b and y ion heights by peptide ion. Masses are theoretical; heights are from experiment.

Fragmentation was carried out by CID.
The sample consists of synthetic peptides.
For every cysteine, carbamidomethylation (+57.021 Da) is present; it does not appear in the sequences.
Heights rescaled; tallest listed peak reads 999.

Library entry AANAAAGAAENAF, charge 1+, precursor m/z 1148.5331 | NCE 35
527.257	10	b7
598.294	70	b8
622.283	10	y6
669.331	90	b9
679.305	70	y7
750.342	100	y8
798.374	140	b10
821.379	40	y9
892.416	20	y10
912.417	180	b11
983.454	999	b12
1006.459	50	y11

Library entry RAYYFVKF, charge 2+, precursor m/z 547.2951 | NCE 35
166.086	30	y1
228.146	40	b2
277.640	30	b4(2+)
294.181	140	y2
391.209	10	b3
393.250	20	y3
464.756	20	b7(2+)
554.272	40	b4
701.341	210	b5
800.409	999	b6
928.504	100	b7

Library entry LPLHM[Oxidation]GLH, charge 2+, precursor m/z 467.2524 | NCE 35
156.077	410	y1
211.144	90	b2
231.147	10	b4(2+)
237.112	10	y4(2+)
269.161	40	y2
304.665	20	b5(2+)
305.642	80	y5(2+)
324.228	40	b3
326.182	40	y3
333.176	20	b6(2+)
362.184	250	y6(2+)
389.718	50	b7(2+)
410.710	999	y7(2+)
461.287	350	b4
473.218	50	y4
608.323	70	b5
610.277	220	y5
665.344	70	b6
723.361	180	y6
778.428	330	b7
820.413	40	y7

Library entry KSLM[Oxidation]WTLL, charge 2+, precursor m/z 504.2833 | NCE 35
245.186	170	y2
329.218	20	b3
346.234	60	y3
382.194	80	b6(2+)
438.736	280	b7(2+)
476.254	250	b4
532.313	210	y4
662.333	150	b5
679.348	30	y5
763.381	420	b6
792.432	10	y6
876.465	999	b7

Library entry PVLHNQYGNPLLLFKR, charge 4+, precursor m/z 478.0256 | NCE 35
175.119	60	y1
197.128	60	b2
224.139	20	b4(2+)
225.645	20	y3(2+)
281.161	130	b5(2+)
282.187	100	y4(2+)
296.201	30	y7(3+)
303.214	40	y2
310.213	10	b3
338.729	130	y5(2+)
345.190	180	b6(2+)
353.222	10	y9(3+)
395.271	80	y6(2+)
407.577	50	y10(3+)
426.722	50	b7(2+)
443.797	250	y7(2+)
447.271	180	b4
450.282	410	y3
455.233	60	b8(2+)
488.277	20	y12(3+)
500.819	110	y8(2+)
512.254	999	b9(2+)
529.329	460	y9(2+)
533.963	140	y13(3+)
561.314	330	b5
563.366	420	y4
571.658	859	y14(3+)
578.995	30	b15(3+)
604.681	519	y15(3+)
610.861	899	y10(2+)
617.322	180	b11(2+)
673.864	120	b12(2+)
674.890	170	y11(2+)
676.450	599	y5
689.373	40	b6
730.406	30	b13(2+)
731.912	100	y12(2+)
789.535	10	y6
800.441	20	y13(2+)
856.983	10	y14(2+)
886.587	20	y7
1023.501	30	b9

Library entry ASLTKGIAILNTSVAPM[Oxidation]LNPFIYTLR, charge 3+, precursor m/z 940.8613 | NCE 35
389.251	40	y3
455.263	10	y7(2+)
552.314	170	y4
568.827	20	y9(2+)
592.356	40	b12(2+)
635.872	20	b13(2+)
642.344	10	y10(2+)
665.398	50	y5
671.409	60	b7
685.406	30	b14(2+)
690.871	999	y11(2+)
720.925	100	b15(2+)
726.389	490	y12(2+)
742.446	50	b8
775.924	20	y13(2+)
812.466	30	y6
819.440	20	y14(2+)
842.969	20	b17(2+)
855.530	130	b9
869.963	30	y15(2+)
899.511	60	b18(2+)
909.519	300	y7
926.985	50	y16(2+)
956.532	30	b19(2+)
968.614	70	b10
983.527	60	y17(2+)
1023.562	140	y8
1040.069	20	y18(2+)
1075.588	20	y19(2+)
1078.593	20	b21(2+)
1082.657	40	b11
1135.135	100	b22(2+)
1136.646	100	y9
1183.704	20	b12
1216.667	50	b23(2+)
1267.190	20	b24(2+)
1270.737	40	b13
1283.682	30	y10
1323.732	10	b25(2+)
1369.805	190	b14
1380.734	769	y11
1440.842	370	b15
1451.771	180	y12
1550.840	20	y13